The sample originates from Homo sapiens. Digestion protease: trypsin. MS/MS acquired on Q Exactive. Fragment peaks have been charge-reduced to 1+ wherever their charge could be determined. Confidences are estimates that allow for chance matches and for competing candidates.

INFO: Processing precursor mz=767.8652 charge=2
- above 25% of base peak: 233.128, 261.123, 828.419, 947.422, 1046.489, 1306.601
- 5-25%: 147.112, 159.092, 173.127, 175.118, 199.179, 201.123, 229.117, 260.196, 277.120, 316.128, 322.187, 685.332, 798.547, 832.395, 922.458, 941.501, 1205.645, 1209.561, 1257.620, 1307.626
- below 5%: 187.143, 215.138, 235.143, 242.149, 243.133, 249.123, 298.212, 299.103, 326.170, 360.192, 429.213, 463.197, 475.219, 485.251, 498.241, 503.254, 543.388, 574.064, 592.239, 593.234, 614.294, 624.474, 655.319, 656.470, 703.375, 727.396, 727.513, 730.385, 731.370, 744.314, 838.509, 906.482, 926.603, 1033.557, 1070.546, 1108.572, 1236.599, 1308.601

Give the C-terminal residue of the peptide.
Arginine [R].

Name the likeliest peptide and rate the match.
1. VEPYVDFAEFYR (99%)

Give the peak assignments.
175.118: y1
201.123: a2
229.117: b2
326.170: b3
360.192: int. PYV
475.219: int. PYVD
485.251: y3
614.294: y4
685.332: y5
832.395: y6
947.422: y7
1046.489: y8
1209.561: y9
1306.601: y10

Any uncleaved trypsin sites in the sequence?
None.

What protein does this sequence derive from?
TGF-beta-activated kinase 1 and MAP3K7-binding protein 1 (TAB1, Q15750), residues 478 to 489.

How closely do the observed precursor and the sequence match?
Error in ppm: +1.2 (calculated m/z 767.8643).